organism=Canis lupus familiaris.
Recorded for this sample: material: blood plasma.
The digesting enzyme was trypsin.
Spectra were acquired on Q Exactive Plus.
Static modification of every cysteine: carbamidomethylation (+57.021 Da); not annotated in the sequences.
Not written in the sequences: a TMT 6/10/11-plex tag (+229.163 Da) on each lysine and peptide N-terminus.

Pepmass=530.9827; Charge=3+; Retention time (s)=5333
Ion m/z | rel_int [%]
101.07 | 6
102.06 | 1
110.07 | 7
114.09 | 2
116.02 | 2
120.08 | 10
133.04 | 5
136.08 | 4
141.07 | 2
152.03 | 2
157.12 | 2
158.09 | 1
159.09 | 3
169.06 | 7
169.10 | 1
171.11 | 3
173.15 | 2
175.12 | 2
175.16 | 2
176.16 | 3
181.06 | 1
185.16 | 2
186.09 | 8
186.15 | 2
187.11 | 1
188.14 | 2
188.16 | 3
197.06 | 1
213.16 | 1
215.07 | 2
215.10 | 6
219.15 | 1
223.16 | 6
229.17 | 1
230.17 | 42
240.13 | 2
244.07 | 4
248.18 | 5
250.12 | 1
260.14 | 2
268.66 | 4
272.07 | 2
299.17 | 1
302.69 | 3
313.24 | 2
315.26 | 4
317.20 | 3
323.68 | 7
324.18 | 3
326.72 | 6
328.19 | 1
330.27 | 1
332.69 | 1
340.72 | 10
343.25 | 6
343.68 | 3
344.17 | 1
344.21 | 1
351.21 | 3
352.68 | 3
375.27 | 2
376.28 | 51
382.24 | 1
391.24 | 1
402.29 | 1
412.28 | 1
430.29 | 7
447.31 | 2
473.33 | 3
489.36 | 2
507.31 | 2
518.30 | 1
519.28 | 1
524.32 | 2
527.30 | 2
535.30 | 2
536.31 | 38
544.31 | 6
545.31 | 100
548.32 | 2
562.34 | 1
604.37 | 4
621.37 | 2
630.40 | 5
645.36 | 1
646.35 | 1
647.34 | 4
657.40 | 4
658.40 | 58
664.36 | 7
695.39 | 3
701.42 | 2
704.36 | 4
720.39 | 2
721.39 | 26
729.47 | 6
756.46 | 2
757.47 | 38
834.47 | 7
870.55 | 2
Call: LSDIVIGQCK (prob. 0.99)
Modified residues: only the fixed ones | Elemental formula: C64[13C]8H125N15[15N]2O20S | Monoisotopic mass: 1589.9217 Da | Matched intensity: 72% | Precursor neutral mass: 1589.926 Da | Residues the ladder does not order: none
Annotation: 101.07 (Q immonium), 133.04 (C(cam) immonium), 158.09 (int GQ-28), 171.11 (int IG), 185.16 (int IV-28), 186.09 (int GQ), 213.16 (int IV), 230.17 (tag ion), 260.14 (y2-17^2+), 268.66 (y2^2+), 299.17 (int IGQ), 315.26 (a1), 324.18 (y3-17^2+), 328.19 (int DIV), 332.69 (y3^2+), 343.25 (b1), 352.68 (y4-17^2+), 376.28 (y1), 402.29 (a2), 412.28 (b2-18), 430.29 (b2), 518.30 (y2-18), 519.28 (y2-17), 527.30 (b3-18), 536.31 (y2), 545.31 (b3), 630.40 (a4), 646.35 (y3-18), 647.34 (y3-17), 658.40 (b4), 664.36 (y3), 704.36 (y4-17), 721.39 (y4), 729.47 (a5), 757.47 (b5), 834.47 (y5), 870.55 (b6)